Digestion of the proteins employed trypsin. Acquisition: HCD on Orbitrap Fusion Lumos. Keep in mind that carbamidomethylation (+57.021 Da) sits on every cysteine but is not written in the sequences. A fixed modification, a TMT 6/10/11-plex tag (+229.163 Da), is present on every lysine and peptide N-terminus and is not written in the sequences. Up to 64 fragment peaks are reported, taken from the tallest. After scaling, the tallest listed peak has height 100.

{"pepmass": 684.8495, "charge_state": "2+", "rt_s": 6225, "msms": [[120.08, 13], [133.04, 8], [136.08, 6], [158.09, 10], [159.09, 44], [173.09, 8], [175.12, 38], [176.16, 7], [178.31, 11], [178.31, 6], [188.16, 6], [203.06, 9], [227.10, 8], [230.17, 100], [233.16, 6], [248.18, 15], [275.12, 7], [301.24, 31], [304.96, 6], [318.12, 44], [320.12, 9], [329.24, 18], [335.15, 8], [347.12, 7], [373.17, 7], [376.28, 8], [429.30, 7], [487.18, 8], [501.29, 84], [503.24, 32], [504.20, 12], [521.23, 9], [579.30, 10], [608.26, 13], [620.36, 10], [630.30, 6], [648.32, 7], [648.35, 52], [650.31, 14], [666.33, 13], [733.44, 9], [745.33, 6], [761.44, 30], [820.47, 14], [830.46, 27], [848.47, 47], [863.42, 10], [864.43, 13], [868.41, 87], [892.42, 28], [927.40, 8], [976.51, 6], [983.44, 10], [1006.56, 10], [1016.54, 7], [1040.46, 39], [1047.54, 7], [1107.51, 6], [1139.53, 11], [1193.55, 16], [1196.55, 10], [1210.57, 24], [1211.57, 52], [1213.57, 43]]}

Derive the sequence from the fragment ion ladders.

The precursor has m/z 684.8495 and charge 2+, which gives a neutral mass of 1367.684 Da.

y-ion series, C-terminus onward, starting at 19.018 (water plus a proton):
y1 175.12: +156.10 = R
y2 335.15: +160.03 = C(+57.02)
y3 521.23: +186.08 = W
y4 608.26: +87.03 = S
y6 868.41: +260.15 = a gap that could be F + L/I
y7 983.44: +115.03 = D
y8 1040.46: +57.02 = G
Final y -> MH+: 328.23 = V with the terminal +229.16

b series from the N-terminal end, starting value H+ (1.007):
b1 329.24: +328.23 = V with the terminal +229.16
b3 501.29: +172.05 = a gap that could be D + G
b4 648.35: +147.06 = F
b5 761.44: +113.09 = L/I
b6 848.47: +87.03 = S
Subtracting water and the last b ion from MH+: 502.21 = unidentified residues

We match the spectrum to VGDFLSWCR, calculated mass 1367.686 Da. Note that the steps do not separate L from I.

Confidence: firm
Peak annotations:
mz,ion
120.08,imm(F)
133.04,imm(C(cam))
158.09,y1-17
159.09,imm(W)
175.12,y1
230.17,tag ion
301.24,a1
318.12,y2-17
320.12,internal-GDF
329.24,b1
335.15,y2
347.12,internal-WC
501.29,b3
504.20,y3-17
521.23,y3
608.26,y4
620.36,a4
648.35,b4
733.44,a5
761.44,b5
820.47,a6
830.46,b6-18
848.47,b6
868.41,y6
983.44,y7
1016.54,b7-18
1040.46,y8